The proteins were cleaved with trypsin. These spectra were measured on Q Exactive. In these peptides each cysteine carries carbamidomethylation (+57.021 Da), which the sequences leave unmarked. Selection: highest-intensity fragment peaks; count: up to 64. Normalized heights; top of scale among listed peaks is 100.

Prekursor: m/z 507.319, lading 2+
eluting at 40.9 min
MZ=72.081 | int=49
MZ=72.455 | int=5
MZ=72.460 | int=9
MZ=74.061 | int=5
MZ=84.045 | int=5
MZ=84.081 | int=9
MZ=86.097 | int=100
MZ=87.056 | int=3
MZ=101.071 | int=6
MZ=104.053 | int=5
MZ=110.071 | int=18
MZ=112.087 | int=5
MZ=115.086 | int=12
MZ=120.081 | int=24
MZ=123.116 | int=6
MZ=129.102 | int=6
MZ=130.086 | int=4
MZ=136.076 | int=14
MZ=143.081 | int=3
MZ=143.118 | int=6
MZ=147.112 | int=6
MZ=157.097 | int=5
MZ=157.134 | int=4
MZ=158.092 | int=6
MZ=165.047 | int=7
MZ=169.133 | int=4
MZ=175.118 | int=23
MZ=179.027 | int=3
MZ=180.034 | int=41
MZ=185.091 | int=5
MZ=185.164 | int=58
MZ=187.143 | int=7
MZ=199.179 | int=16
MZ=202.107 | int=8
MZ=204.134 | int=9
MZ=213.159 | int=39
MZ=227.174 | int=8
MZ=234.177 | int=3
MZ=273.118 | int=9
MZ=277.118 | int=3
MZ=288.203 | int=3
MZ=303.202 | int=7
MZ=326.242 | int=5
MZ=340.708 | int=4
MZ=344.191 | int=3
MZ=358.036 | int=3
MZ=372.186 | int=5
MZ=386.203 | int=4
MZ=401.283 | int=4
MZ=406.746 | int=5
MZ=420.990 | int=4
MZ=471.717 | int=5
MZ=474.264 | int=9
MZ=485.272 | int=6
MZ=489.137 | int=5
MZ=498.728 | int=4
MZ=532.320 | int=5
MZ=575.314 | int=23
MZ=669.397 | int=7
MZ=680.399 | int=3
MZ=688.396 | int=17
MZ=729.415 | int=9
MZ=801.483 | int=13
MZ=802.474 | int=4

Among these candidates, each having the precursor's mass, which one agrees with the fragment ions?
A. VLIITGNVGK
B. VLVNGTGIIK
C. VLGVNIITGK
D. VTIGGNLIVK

A, VLIITGNVGK. b and y ion matches: 9 for A, 3 for B, 4 for C and 1 for D.

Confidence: near certain, 99%
Assigned peaks: y1 +K at 147.112; y2 +G at 204.134; y3 +V at 303.202; y5 +GN at 474.264; y6 +T at 575.314; y7 +I at 688.396; y8 +I at 801.483; b2 +VL at 213.159; b3 +I at 326.242; y1-H2O at 129.102; y1-NH3 at 130.086; a2 at 185.164; internal VG at 157.097; internal LI-CO at 199.179; internal LI at 227.174; internal TGN at 273.118; internal TGNV at 372.186; internal ITGN at 386.203; imm V at 72.081; imm T at 74.061; imm K-NH3 at 84.081; imm L/I at 86.097; imm N at 87.056